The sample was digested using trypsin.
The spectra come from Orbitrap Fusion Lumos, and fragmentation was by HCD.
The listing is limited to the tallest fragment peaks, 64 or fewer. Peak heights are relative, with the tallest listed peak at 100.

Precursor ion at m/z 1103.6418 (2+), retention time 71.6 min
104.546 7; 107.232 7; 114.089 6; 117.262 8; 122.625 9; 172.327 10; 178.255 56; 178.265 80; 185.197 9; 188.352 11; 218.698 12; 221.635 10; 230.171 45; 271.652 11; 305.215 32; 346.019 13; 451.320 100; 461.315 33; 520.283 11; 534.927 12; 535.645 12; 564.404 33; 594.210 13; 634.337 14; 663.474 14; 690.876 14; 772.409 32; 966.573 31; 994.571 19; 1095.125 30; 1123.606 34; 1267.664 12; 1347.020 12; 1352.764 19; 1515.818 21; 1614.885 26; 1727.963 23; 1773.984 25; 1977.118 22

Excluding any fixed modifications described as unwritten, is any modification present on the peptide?
Yes, it bears a TMTpro tag on the N-terminus and a TMTpro tag on K14.

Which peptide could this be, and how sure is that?
[+304.2071]-RLGFSEEGSLYVLK[+304.2071]
Probability correct: 99%

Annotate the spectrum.
451.320 -> y(1), 564.404 -> y(2), 663.474 -> y(3), 461.315 -> b(1), 994.571 -> b(6), 1123.606 -> b(7), 1267.664 -> b(9), 634.337 -> b(9)^2, 690.876 -> b(10)^2, 772.409 -> b(11)^2, 1614.885 -> y(12)-H2O, 1727.963 -> y(13)-H2O, 966.573 -> a(6), 1095.125 -> precursor-NH3^2, 305.215 -> whole tag

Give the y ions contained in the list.
y1, y2 and y3.

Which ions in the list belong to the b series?
b1, b6, b7, b9, b10 and b11.

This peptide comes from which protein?
Calsequestrin-2 (Casq2, O09161), residues 105 to 118.